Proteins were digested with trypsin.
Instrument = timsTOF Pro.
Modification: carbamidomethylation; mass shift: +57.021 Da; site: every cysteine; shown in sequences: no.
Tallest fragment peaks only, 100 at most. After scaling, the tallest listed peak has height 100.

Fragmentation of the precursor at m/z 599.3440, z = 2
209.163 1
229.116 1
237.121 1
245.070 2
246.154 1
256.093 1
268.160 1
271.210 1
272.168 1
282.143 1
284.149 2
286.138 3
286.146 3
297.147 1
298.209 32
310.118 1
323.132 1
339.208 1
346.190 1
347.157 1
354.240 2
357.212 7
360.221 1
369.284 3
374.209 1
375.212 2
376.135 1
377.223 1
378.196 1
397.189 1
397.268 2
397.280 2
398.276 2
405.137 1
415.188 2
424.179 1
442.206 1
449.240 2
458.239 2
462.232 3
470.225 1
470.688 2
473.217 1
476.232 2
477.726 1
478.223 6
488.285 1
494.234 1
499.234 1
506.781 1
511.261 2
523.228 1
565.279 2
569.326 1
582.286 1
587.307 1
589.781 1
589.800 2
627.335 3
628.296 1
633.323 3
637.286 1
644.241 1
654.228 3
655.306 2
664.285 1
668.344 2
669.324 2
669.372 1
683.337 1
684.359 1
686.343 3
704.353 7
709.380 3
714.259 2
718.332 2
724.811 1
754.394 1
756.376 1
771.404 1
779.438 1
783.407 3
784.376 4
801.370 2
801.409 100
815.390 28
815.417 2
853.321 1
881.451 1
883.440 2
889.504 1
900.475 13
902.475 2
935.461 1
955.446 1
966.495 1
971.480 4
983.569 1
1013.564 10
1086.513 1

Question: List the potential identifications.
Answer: AILVPAGSENVK 0.99

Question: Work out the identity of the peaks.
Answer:
801.409	y8
298.209	b3
900.475	y9
1013.564	y10
704.353	y7
784.376	y8-17
369.284	a4
633.323	y6
686.343	y7-18
783.407	y8-18
397.280	b4
883.440	y9-17
360.221	y3